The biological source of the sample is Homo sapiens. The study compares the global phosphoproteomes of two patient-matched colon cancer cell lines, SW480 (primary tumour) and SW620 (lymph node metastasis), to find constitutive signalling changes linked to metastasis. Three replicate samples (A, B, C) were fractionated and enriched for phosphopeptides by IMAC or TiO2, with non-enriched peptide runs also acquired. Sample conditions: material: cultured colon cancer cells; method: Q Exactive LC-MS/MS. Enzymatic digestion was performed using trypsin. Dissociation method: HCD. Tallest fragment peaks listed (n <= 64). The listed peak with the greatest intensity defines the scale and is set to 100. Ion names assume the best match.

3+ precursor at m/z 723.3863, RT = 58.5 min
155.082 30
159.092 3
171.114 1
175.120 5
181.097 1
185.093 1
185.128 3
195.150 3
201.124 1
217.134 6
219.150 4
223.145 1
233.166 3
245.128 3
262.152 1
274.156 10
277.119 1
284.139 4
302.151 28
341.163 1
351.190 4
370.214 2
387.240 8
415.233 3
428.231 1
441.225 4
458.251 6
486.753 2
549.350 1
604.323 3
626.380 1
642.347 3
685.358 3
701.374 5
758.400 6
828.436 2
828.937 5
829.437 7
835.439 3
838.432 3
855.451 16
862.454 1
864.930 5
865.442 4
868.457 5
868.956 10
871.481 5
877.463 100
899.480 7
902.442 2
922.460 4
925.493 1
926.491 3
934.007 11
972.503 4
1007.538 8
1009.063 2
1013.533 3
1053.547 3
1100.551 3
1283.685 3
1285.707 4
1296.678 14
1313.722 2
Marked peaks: {"b2": 155.082, "imm. W": 159.092, "y1": 175.120, "y2-NH3": 245.128, "y2": 262.152, "y4++": 274.156, "b3-H2O": 284.139, "b3": 302.151, "internal-PGW": 341.163, "y6++": 351.190, "a4": 387.240, "b4": 415.233, "y8++": 428.231, "internal-PGFR": 458.251, "y5": 604.323, "y6": 701.374, "y7": 758.400, "y16++": 828.937, "y16++ isotope": 829.437, "y8-NH3": 838.432, "y8": 855.451, "y17-H2O++": 868.457, "y17-NH3++": 868.956, "y17++": 877.463, "y18-NH3++": 925.493, "y9": 926.491, "y18++": 934.007, "y19++": 1007.538, "y10": 1013.533, "y11": 1100.551, "a13": 1285.707, "y13": 1296.678, "b13": 1313.722}
Sequence: GPFLPGFRPVSSAPGPGWVSR
Match probability: 99%
Formula: C102H150N28O25; Theoretical neutral mass: 2167.1327 Da